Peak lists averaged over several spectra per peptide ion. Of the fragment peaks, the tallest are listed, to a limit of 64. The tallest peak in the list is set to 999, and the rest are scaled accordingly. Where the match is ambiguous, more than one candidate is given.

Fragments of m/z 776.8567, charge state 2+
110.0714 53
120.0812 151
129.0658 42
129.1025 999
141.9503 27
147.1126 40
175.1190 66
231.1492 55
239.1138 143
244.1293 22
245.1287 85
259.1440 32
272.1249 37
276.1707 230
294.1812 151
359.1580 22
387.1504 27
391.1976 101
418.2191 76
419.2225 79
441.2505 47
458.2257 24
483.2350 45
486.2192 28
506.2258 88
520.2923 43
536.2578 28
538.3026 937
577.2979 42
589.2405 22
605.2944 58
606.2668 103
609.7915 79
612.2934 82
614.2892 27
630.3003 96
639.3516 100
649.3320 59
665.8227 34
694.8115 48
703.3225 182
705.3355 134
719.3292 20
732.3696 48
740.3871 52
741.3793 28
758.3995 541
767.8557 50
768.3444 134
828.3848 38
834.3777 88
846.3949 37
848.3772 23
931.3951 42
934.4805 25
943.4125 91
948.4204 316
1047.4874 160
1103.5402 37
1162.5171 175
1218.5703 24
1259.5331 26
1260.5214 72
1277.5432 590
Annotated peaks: 120.0812: immonium F; 259.1440: b2-NH3; 276.1707: b2; 359.1580: int. KDD; 391.1976: b3; 458.2257: int. KDDV; 506.2258: b4; 577.2979: a5; 589.2405: y5-NH3; 605.2944: b5; 606.2668: y5; 694.8115: b12-NH3²⁺; 705.3355: y6; 719.3292: b6; 767.8557: precursor-H2O²⁺; 768.3444: precursor-NH3²⁺; 834.3777: y7; 848.3772: b7; 931.3951: y8-NH3; 948.4204: y8; 1047.4874: y9; 1103.5402: b9; 1162.5171: y10; 1259.5331: y11-H2O; 1260.5214: y11-NH3; 1277.5432: y11
Peptide candidates: {"FKDDVNEVRNGME": 0.99}
Theoretical neutral mass: 1551.6988 Da
Organism: Escherichia coli
Order taken from the database: F1-K2, N10-E13

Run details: Species of origin: Escherichia coli. Fragmentation | HCD.